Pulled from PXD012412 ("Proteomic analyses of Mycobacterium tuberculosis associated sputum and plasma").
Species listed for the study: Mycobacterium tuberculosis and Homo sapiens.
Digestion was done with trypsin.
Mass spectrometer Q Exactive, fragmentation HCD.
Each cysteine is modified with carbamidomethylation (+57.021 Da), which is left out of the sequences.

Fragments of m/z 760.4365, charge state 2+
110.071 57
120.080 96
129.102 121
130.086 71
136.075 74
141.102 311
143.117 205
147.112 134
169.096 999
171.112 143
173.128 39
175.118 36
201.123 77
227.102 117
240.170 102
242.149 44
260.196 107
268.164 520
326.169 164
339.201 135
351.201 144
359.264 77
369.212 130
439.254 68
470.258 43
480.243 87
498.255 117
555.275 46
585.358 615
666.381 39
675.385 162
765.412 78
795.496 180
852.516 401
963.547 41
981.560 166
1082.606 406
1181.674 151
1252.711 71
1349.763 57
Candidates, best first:
1. AVPAVTEGPIPEVLK, almost certain, 99%
Formula: C70H118N16O21; Calculated monoisotopic mass: 1518.8657 Da; Precursor mass error: -4.8 ppm; From protein: Cathepsin D (CTSD, P07339); Organism: Homo sapiens; Precursor neutral mass: 1518.858 Da; Peptide ends: one end was not made by the enzyme
Identified fragments: 169.10 int(PA); 585.36 y5; 268.16 b3; 1082.61 y10; 852.52 y8; 141.10 int(PA-28); 143.12 a2; 795.50 y7; 981.56 y9; 326.17 int(PEV); 675.39 y13^2; 1181.67 y11; 171.11 b2; 339.20 b4; 147.11 y1; 369.21 int(PAVT); 129.10 y1-18; 227.10 int(PE); 498.26 int(PAVTE); 260.20 y2; 240.17 a3; 201.12 int(VT); 359.26 y3; 130.09 y1-17; 1252.71 y12; 439.25 int(IPEV); 1349.76 y13; 555.28 int(PAVTEG); 963.55 y9-18; 173.13 int(VT-28); 666.38 y13-18^2